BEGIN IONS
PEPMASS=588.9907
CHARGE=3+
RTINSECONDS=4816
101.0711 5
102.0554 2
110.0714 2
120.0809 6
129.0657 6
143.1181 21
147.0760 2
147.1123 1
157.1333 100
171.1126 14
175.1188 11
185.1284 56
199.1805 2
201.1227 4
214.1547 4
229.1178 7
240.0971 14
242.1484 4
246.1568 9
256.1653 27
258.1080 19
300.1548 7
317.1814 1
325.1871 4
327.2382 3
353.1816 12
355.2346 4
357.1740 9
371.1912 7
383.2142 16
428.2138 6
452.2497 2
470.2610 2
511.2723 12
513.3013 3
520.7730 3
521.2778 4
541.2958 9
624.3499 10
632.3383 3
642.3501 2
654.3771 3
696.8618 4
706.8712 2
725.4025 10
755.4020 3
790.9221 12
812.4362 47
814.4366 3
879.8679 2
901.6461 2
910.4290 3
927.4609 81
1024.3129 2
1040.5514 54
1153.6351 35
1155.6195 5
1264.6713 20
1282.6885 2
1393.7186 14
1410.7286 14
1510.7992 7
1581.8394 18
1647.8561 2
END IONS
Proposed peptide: AIAVEQLIDSTLQHAR [high]
Modifications: none | Molecular formula: C76H129N23O25 | Theoretical neutral mass: 1763.9530 Da | Mass error: -1.5 ppm | Explained intensity: 87% | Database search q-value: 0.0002 | Protein match: AT05261p (CG31652, Q58CJ1) | Location: 1933-1948 | Taxon: Drosophila melanogaster | Neutral mass: 1763.950 Da | Residues the ladder does not order: A1-I2, E5-Q6
Assignments: 101.0711 = immonium Q, 102.0554 = immonium E, 110.0714 = immonium H, 143.1181 = internal AV-CO, 157.1333 = a2, 171.1126 = internal AV, 175.1188 = y1, 185.1284 = b2, 201.1227 = internal VE-CO, 214.1547 = internal QL-CO, 229.1178 = internal VE, 240.0971 = internal EQ-H2O, 242.1484 = internal QL, 246.1568 = y2, 256.1653 = b3, 258.1080 = internal EQ, 300.1548 = internal AVE, 327.2382 = a4, 353.1816 = internal EQL-H2O, 355.2346 = b4, 357.1740 = internal VEQ, 371.1912 = internal EQL, 383.2142 = y3, 428.2138 = internal AVEQ, 470.2610 = internal VEQL, 511.2723 = y4, 520.7730 = y9²⁺, 624.3499 = y5, 632.3383 = y11-H2O²⁺, 696.8618 = y12-H2O²⁺, 725.4025 = y6, 755.4020 = y13²⁺, 790.9221 = y14²⁺, 812.4362 = y7, 910.4290 = y8-NH3, 927.4609 = y8, 1040.5514 = b10, 1153.6351 = y10, 1264.6713 = y11-NH3, 1410.7286 = y12

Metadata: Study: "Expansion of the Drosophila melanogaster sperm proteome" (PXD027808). Species sampled: Drosophila melanogaster. Experimental condition: strain: w1118; material: sperm from seminal vesicles; time: 7 days old; medium: cornmeal medium. Proteins were proteolysed with trypsin. The mass spectrometer used for acquisition was Q Exactive.